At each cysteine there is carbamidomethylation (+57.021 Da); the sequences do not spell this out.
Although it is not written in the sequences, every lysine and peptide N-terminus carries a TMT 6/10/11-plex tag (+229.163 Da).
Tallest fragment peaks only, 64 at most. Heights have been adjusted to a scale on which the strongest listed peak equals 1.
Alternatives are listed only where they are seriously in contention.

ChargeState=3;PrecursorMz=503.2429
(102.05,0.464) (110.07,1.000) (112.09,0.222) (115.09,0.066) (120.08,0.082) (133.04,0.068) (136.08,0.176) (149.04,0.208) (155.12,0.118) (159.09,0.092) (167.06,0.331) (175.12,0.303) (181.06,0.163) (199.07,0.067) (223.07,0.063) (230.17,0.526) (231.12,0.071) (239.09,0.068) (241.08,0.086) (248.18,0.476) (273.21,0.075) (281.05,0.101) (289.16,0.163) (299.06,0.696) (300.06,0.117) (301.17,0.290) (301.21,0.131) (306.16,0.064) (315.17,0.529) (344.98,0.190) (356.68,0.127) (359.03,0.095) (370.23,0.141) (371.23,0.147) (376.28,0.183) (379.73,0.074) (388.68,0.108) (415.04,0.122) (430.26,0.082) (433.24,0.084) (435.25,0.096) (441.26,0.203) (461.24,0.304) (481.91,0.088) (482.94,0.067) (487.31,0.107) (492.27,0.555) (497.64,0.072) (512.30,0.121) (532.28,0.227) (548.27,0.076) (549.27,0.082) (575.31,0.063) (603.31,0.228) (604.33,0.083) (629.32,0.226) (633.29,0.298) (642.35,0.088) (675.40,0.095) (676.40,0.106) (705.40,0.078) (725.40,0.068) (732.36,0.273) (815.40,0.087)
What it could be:
  FDHM[Oxidation]VTNENR | strong, 95%
Molecular formula: C60[13C]4H99N18[15N]O21S; Backbone bonds with an ion: 6 of 9; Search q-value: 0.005; Neutral mass: 1506.707 Da; Residues the ladder does not order: F1-D2, T6-E8
Annotation: imm. E at 102.05 | imm. H at 110.07 | imm. R-NH3 at 112.09 | imm. F at 120.08 | y1 at 175.12 | tag ion at 230.17 | y2 at 289.16 | b3-H2O++ at 306.16 | b3++ at 315.17 | b4++ at 388.68 | parent-CH4SO+++ at 481.91 | b2 at 492.27 | b3 at 629.32 | y5 at 633.29 | y6 at 732.36 | y7-CH4SO at 815.40

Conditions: The material is from Canis lupus. The sample: material: serum. Cleaved with trypsin. Data acquired on Q Exactive.